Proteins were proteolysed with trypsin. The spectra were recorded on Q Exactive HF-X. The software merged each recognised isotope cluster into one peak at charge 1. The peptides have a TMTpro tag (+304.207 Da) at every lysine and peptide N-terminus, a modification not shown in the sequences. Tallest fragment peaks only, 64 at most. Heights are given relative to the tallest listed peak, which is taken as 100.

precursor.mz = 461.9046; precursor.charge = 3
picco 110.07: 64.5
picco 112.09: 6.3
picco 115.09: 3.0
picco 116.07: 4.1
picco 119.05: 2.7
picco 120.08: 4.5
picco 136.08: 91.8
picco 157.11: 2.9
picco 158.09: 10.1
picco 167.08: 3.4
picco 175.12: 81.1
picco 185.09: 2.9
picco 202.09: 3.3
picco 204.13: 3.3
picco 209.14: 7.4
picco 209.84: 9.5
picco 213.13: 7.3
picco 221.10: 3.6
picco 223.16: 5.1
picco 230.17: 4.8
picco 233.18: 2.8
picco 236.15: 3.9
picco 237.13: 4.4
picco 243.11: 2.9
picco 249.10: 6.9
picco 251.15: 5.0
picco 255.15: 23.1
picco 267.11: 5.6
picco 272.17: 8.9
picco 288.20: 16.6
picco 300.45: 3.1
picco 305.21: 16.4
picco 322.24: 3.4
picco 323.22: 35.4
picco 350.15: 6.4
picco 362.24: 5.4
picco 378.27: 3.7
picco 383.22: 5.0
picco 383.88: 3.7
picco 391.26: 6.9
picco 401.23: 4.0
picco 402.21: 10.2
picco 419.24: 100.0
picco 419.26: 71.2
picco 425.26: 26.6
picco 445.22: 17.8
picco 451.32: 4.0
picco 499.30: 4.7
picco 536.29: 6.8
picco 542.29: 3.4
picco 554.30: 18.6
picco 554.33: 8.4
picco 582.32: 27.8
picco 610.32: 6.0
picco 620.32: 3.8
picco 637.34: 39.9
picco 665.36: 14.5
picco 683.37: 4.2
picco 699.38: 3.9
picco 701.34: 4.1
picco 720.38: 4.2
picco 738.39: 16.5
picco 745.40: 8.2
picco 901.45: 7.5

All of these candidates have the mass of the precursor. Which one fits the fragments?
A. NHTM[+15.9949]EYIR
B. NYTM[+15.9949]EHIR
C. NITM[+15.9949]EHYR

Answer B: NYTM[+15.9949]EHIR.

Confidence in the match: 0.99
Ion assignments: imm H at 110.07, imm R-NH3 at 112.09, imm Y at 136.08, y1-H2O at 157.11, y1-NH3 at 158.09, y1 at 175.12, y3++ at 213.13, int(HI-CO) at 223.16, int(EH-H2O) at 249.10, int(HI) at 251.15, int(EH) at 267.11, y2 at 288.20, tag ion at 305.21, a1 at 391.26, b1 at 419.26, y3 at 425.26, y4-H2O at 536.29, y4 at 554.30, a2 at 554.33, b2 at 582.32, y5-CH4SO at 637.34, b3-H2O at 665.36, b3 at 683.37, y5 at 701.34, y6-CH4SO at 738.39, y7-CH4SO at 901.45